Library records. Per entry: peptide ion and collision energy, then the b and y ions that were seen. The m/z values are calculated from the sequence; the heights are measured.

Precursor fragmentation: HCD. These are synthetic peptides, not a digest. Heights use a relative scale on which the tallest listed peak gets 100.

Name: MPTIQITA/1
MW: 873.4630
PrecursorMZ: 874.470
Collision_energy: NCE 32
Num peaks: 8
191.103 10 y(2)
229.101 32 b(2)
330.148 87 b(3)
432.245 10 y(4)
443.232 38 b(4)
571.291 100 b(5)
684.375 37 b(6)
785.423 7 b(7)

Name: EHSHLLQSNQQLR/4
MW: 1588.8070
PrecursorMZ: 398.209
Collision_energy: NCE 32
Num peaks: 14
175.119 100 y(1)
267.109 12 b(2)
288.203 55 y(2)
302.646 6 b(5)++
354.141 2 b(3)
359.188 12 b(6)++
416.262 37 y(3)
423.217 14 b(7)++
466.733 5 b(8)++
491.200 19 b(4)
544.320 13 y(4)
604.284 31 b(5)
717.368 15 b(6)
845.426 2 b(7)

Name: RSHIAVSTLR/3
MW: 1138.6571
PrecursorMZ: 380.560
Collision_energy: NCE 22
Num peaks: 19
175.119 4 y(1)
191.103 8 b(3)++
238.645 1 y(4)++
247.645 43 b(4)++
283.164 69 b(5)++
288.179 2 y(5)++
288.203 2 y(2)
332.698 11 b(6)++
376.214 4 b(7)++
380.240 4 y(7)++
381.199 100 b(3)
389.251 9 y(3)
476.283 57 y(4)
494.283 10 b(4)
565.320 18 b(5)
575.351 63 y(5)
646.388 55 y(6)
664.389 2 b(6)
759.472 2 y(7)